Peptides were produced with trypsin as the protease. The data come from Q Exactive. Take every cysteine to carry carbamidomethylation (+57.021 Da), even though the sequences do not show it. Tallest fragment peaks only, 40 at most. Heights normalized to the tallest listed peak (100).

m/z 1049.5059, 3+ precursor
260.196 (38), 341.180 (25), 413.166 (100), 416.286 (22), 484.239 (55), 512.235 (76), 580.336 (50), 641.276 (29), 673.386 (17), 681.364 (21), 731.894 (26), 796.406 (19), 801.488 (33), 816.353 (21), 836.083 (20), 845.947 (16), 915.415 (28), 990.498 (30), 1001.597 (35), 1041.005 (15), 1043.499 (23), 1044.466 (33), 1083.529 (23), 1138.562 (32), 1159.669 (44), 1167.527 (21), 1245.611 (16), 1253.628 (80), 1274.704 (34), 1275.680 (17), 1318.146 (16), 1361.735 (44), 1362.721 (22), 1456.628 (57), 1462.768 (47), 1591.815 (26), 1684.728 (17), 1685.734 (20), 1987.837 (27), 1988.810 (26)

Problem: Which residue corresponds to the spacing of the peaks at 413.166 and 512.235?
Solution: Difference 99.069, in line with valine (V) (residue mass 99.068).

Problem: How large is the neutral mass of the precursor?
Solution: 3145.496 Da. Working: subtract the proton mass 1.00728 from the m/z, then multiply by 3.

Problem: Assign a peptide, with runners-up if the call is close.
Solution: (pyro)-QVSDVEPDKWSSDVETSDGTSIKQEGVLK
Posterior probability: 99%

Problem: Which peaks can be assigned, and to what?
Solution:
260.196 y(2)
416.286 y(4)
673.386 y(6)
801.488 y(7)
1001.597 y(9)
1159.669 y(11)
580.336 y(11)++
1274.704 y(12)
1361.735 y(13)
681.364 y(13)++
1462.768 y(14)
731.894 y(14)++
1591.815 y(15)
796.406 y(15)++
845.947 y(16)++
990.498 y(19)++
1083.529 y(20)++
1253.628 y(23)++
1318.146 y(24)++
413.166 b(4)
512.235 b(5)
641.276 b(6)
1167.527 b(10)
1456.628 b(13)
1684.728 b(15)
1987.837 b(18)
1138.562 y(21)-H2O++
484.239 a(5)
1043.499 precursor-H2O+++
341.180 internal-PDK
1685.734 b(15) iso1

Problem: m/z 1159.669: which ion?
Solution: Peak at m/z 1159.669, assigned y(11): the last 11 residues (GTSIKQEGVLK), charge 1+.